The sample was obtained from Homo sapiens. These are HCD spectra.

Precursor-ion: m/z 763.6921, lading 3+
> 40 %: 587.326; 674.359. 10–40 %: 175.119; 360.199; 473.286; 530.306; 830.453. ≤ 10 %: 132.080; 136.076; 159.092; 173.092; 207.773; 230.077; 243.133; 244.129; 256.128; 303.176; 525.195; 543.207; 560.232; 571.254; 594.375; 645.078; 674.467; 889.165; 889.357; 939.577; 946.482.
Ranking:
1. DGSSNVEAEVLENDGVSGGLGQR (high)
Precursor mass error: +1.2 ppm | Intensity explained: 84% | Bond coverage: 10 of 22 | Source protein: Ubiquitin carboxyl-terminal hydrolase 10 (USP10, Q14694) | Residues: 125-147 | Taxon: Homo sapiens | Observed mass: 2288.054 Da | Residues the ladder does not order: D1-V6, E7-E9, V10-D14, G15-V16
Peaks accounted for:
mz,ion
674.359,y7
587.326,y6
360.199,y3
830.453,y9
530.306,y5
175.119,y1
473.286,y4
560.232,b6
543.207,b6-NH3
889.357,b9
303.176,y2
230.077,internal-ND
243.133,internal-LE
244.129,internal-GVS